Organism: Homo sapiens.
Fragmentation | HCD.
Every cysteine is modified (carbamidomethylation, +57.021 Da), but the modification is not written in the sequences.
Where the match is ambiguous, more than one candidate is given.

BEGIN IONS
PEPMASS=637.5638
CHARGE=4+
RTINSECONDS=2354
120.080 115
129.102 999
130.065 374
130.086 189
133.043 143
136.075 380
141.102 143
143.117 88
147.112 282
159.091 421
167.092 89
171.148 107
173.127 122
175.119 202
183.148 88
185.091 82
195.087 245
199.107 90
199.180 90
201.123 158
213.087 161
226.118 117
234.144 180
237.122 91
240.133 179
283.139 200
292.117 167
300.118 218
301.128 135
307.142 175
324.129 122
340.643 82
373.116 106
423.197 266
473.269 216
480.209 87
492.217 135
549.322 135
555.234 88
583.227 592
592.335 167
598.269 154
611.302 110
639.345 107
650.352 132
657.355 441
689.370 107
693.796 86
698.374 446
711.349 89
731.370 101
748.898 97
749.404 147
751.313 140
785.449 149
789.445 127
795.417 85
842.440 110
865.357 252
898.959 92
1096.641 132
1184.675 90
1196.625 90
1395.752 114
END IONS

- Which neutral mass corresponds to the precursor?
  Neutral mass: 2546.226 Da; formula: (m/z − 1.00728) × 4.

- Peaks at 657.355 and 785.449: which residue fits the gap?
  The distance between the peaks is 128.094, which fits the residue mass of lysine (K), 128.095.

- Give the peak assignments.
  147.112 -> y1+ +K, 234.144 -> y2+ +S, 473.269 -> y5+ +PAA, 657.355 -> y7+ +PS, 785.449 -> y8+ +K, 1096.641 -> y11+ +PTI, 592.335 -> y12++ +S, 1395.752 -> y14+ +PD, 698.374 -> y14++, 748.898 -> y15++ +T, 898.959 -> y17++ +NW, 195.087 -> b2+ +HG, 324.129 -> b3+ +E, 423.197 -> b4+ +V, 583.227 -> b5+ +C, 292.117 -> b5++, 340.643 -> b6++ +P, 751.313 -> b7+ +A, 865.357 -> b8+ +N, 129.102 -> y1-H2O+, 130.086 -> y1-NH3+, 639.345 -> y7-H2O+, 689.370 -> y14-H2O++, 167.092 -> a2+, 555.234 -> a5+, 185.091 -> internal SP, 199.107 -> internal TP, 213.087 -> internal PD, 240.133 -> internal PAA, 283.139 -> internal PAN, 300.118 -> internal PDS, 301.128 -> internal NW, 611.302 -> internal PDSPTI, 133.043 -> imm C(cam), 159.091 -> imm W, 749.404 -> y15++ iso1

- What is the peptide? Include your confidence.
  HGEVCPANWTPDSPTIKPSPAASK
Assignment confidence: very strong, 99%

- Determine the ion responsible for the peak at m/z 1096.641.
  m/z 1096.641 is labelled y11+, which refers to the last 11 residues (PTIKPSPAASK), charge 1+.

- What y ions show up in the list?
  y1, y2, y5, y7, y8, y11, y12, y14, y15 and y17.